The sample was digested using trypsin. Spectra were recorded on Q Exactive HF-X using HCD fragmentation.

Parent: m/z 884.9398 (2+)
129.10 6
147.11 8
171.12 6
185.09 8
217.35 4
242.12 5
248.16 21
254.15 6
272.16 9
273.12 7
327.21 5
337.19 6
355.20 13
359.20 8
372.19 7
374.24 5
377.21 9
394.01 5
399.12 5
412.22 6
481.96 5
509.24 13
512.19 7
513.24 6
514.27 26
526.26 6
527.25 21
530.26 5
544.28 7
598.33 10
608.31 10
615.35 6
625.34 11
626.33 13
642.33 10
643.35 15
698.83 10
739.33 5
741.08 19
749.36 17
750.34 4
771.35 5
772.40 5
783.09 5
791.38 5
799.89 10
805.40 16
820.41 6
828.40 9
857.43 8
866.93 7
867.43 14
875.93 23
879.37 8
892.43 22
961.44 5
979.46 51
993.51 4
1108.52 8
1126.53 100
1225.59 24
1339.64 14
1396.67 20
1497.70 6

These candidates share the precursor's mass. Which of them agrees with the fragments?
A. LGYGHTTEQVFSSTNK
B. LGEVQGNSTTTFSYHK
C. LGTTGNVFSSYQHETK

The peptide is LGTTGNVFSSYQHETK (C). Per candidate, the matched b and y ions number 4 for A, 4 for B and 20 for C.

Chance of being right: 99%
Fragment annotation: 129.10 y1-H2O; 147.11 y1; 171.12 b2; 248.16 y2; 254.15 b3-H2O; 272.16 b3; 273.12 internal-TGN; 355.20 b4-H2O; 359.20 y3-H2O; 372.19 internal-TGNV; 377.21 y3; 412.22 b5-H2O; 514.27 y4; 526.26 b6-H2O; 527.25 b6-NH3; 544.28 b6; 615.35 a7; 625.34 b7-H2O; 642.33 y5; 643.35 b7; 698.83 y12(2+); 749.36 y13(2+); 791.38 y14-NH3(2+); 799.89 y14(2+); 805.40 y6; 828.40 y15(2+); 875.93 prec-H2O(2+); 892.43 y7; 961.44 y8-H2O; 979.46 y8; 1108.52 y9-H2O; 1126.53 y9; 1225.59 y10; 1339.64 y11; 1396.67 y12